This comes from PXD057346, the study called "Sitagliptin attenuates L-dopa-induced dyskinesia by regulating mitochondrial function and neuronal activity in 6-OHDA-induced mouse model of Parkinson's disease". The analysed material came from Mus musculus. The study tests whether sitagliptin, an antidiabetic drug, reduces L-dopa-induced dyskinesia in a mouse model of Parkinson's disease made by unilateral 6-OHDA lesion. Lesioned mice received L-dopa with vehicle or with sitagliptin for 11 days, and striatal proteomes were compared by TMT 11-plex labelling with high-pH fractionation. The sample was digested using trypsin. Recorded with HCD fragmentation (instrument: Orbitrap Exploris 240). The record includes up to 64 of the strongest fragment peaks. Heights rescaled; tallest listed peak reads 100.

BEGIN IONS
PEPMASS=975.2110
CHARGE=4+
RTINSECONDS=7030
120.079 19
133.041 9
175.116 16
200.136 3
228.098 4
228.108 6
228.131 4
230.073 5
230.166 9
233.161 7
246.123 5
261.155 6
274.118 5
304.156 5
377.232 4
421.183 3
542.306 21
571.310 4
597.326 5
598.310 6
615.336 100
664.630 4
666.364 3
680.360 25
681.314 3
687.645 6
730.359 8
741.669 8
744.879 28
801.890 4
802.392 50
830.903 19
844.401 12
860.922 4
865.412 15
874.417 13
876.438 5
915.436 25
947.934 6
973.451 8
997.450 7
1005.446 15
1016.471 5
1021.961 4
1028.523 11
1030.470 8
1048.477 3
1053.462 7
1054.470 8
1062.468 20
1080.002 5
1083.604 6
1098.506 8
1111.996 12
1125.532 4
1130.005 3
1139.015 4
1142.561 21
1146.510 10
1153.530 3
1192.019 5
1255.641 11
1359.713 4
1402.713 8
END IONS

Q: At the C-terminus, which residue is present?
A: R (arginine).

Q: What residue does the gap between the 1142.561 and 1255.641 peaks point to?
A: gap=113.080; residue=leucine or isoleucine (L/I); residue mass=113.084

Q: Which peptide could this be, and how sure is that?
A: [+229.1629]-FFK[+229.1629]SDFEEN[+0.9840]GSM[+15.9949]DNVC[+57.0215]LFLNLANDPTIER (prob. 98%)

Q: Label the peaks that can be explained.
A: 120.079 = F immonium, 133.041 = C(cam) immonium, 175.116 = y1, 200.136 = internal LN-CO, 228.131 = internal LN, 230.073 = internal DN, 230.166 = intact tag, 233.161 = internal LF-CO, 246.123 = internal C[+57.0215]L-CO, 261.155 = internal LF, 274.118 = internal C[+57.0215]L, 304.156 = y2, 377.232 = b1, 421.183 = internal C[+57.0215]LF, 542.306 = b5++, 597.326 = y5-H2O, 598.310 = y5-NH3, 615.336 = y5, 680.360 = b7++, 730.359 = y6, 744.879 = b8++, 802.392 = b9++, 830.903 = b10++, 844.401 = y7, 865.412 = b11-H2O++, 874.417 = b11++, 915.436 = y8, 947.934 = b12++, 1005.446 = b13++, 1028.523 = y9, 1053.462 = b14-H2O++, 1062.468 = b14++, 1083.604 = b5, 1111.996 = b15++, 1139.015 = y20-H2O++, 1142.561 = y10, 1192.019 = b16++, 1255.641 = y11, 1359.713 = b7, 1402.713 = y12

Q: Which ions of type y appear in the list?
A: y1, y2, y5, y6, y7, y8, y9, y10, y11 and y12.

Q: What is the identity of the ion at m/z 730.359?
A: mz=730.359; ion=y6; description=the last 6 residues (DPTIER), charge 1+

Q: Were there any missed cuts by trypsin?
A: The chain stayed uncut after K3, which makes 1.

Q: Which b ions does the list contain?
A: b1, b5, b7, b8, b9, b10, b11, b12, b13, b14, b15 and b16.